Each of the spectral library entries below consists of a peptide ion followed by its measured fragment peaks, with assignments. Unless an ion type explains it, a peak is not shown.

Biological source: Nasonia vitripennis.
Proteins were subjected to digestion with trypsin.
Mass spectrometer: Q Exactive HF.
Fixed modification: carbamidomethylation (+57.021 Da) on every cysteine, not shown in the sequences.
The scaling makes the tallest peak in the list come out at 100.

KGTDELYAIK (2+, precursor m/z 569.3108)
84.081 56 K-NH3 immonium
86.097 57 L/I immonium
101.108 6 a1
129.102 100 y1-H2O
130.086 30 y1-NH3
136.076 27 Y immonium
147.113 63 y1
169.097 21 b2-NH3
186.123 20 b2
260.196 15 y2
331.234 7 y3
358.161 5 internal DEL
560.308 9 p-H2O^2
560.799 16 p-NH3^2
644.324 7 b6
807.389 8 b7
878.423 22 b8
991.513 8 b9
1009.516 17 y9
Posterior probability: 99%

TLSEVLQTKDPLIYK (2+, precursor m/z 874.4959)
129.102 58 y1-H2O
130.086 19 y1-NH3
136.075 31 Y immonium
147.113 38 y1
187.144 41 a2
201.123 9 internal LS
211.143 10 internal PL
215.138 28 b2
217.081 11 internal SE
242.149 8 internal LQ
284.159 8 b3-H2O
292.163 9 y2-H2O
310.175 79 y2
316.149 15 internal SEV
324.226 8 internal PLI
413.202 22 b4-H2O
423.259 15 y3
431.213 19 b4
502.286 10 a5
512.269 21 b5-H2O
530.283 22 b5
633.396 100 y5
659.383 8 y11^2
748.423 14 y6
767.437 24 y13^2
865.985 14 p-NH3^2
876.512 10 y7
977.568 31 y8
1088.606 18 y9-NH3
1105.633 22 y9
1115.590 63 b10
1218.709 40 y10
1317.755 8 y11
1325.723 14 b12
1438.797 14 b13
1533.841 11 y13
Posterior probability: 99%